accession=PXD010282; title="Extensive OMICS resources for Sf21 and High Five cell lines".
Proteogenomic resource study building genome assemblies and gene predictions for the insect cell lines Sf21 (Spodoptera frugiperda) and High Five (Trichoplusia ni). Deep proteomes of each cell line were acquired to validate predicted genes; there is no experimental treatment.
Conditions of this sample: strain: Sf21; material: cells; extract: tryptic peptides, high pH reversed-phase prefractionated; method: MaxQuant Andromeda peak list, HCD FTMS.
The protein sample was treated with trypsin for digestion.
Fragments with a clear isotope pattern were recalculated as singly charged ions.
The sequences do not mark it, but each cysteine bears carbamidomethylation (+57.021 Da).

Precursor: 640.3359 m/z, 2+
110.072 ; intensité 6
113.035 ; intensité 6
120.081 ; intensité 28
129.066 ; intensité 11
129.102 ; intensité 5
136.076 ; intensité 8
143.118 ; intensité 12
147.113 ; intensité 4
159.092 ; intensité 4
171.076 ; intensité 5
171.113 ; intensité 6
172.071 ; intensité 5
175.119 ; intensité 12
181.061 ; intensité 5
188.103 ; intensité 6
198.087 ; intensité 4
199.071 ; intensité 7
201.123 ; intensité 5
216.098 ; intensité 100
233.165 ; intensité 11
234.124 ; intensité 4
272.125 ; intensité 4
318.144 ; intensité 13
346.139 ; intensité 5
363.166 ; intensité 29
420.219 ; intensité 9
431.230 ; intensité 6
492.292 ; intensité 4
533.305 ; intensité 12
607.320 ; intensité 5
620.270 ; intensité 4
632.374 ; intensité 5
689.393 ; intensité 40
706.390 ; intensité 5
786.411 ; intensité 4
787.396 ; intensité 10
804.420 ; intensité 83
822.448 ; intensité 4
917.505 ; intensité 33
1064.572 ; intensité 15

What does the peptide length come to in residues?
Its length is 12 residues.

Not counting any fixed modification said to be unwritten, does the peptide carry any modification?
Yes. Modification entry: deamidation on N5.

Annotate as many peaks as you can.
ion	m/z
imm F	120.08
y(1)	175.12
a(2)	188.10
b(2)-H2O	198.09
b(2)-NH3	199.07
int(IS)	201.12
b(2)	216.10
int(N[Deamidated]GV)	272.13
b(3)-NH3	346.14
b(3)	363.17
y(4)	420.22
y(5)	533.31
y(6)	632.37
y(7)	689.39
y(8)-H2O	786.41
y(8)-NH3	787.40
y(8)	804.42
y(9)	917.51
y(10)	1064.57

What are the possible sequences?
TNFLN[Deamidated]GVISASR
Posterior probability: 0.99

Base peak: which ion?
You are looking at b(2) at m/z 216.098, which corresponds to the first 2 residues (TN), charge 1+.

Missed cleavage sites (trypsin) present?
It has none.

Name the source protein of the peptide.
Transcription elongation factor (LOC118273714, A0A2H1WPL0, Spodoptera frugiperda), residues 198 to 209.

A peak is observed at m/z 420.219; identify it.
m/z 420.219 = y(4); the last 4 residues (SASR), charge 1+.